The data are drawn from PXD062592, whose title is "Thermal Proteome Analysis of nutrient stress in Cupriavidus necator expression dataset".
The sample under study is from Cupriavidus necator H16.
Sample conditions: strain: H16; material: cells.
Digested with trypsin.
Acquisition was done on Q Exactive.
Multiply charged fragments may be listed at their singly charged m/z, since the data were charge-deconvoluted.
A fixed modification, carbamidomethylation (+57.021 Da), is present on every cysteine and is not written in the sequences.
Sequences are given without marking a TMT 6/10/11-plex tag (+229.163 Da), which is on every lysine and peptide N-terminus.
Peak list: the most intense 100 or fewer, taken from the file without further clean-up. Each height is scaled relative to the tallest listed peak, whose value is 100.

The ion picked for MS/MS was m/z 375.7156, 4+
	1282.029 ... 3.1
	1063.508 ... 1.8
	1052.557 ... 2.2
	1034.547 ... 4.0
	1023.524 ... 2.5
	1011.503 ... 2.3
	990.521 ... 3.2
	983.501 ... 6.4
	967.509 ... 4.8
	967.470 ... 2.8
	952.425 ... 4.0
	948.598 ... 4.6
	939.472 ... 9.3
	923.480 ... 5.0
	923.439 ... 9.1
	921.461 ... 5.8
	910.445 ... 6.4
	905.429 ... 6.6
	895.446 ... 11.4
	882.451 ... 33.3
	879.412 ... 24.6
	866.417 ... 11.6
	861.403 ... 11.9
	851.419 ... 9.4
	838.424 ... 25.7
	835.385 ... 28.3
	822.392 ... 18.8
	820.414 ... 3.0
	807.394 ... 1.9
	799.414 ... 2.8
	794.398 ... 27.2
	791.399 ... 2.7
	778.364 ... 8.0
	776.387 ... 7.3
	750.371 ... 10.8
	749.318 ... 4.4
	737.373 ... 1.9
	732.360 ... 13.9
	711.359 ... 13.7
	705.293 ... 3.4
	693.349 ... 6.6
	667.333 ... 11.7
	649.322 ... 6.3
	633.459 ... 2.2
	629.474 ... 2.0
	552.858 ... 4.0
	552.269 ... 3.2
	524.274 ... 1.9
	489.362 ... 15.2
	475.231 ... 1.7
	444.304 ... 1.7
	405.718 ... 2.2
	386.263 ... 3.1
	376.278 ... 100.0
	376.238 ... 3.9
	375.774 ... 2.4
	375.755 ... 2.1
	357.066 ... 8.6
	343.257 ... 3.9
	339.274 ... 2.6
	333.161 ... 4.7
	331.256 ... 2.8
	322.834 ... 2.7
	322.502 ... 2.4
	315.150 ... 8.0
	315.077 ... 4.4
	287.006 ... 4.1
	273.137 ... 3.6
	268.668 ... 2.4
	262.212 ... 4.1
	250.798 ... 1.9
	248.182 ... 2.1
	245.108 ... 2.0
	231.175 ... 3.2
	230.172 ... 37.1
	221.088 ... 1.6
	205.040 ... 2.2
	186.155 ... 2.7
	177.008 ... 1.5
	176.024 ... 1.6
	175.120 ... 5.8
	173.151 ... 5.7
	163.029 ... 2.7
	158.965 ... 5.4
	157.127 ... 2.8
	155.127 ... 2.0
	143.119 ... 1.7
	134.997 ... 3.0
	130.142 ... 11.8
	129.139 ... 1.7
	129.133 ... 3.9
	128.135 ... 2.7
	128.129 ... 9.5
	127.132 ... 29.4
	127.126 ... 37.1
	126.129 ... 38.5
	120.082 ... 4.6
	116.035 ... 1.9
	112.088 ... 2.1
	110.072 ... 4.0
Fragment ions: 126.129 (tag reporter); 230.172 (intact tag); 127.126 (tag reporter); 882.451 (a6); 127.132 (tag reporter); 489.362 (y2); 130.142 (tag reporter); 128.129 (tag reporter); 983.501 (a7); 910.445 (b6); 129.133 (tag reporter); 343.257 (b1); 231.175 (intact tag isotope); 128.135 (tag reporter); 1011.503 (b7); 129.139 (tag reporter); 444.304 (b2)
Top candidate: ITTTPETLK with a calcium ion in place of two protons (+37.947 Da) (unlocalised) 30%
Precursor neutral mass: 1498.833 Da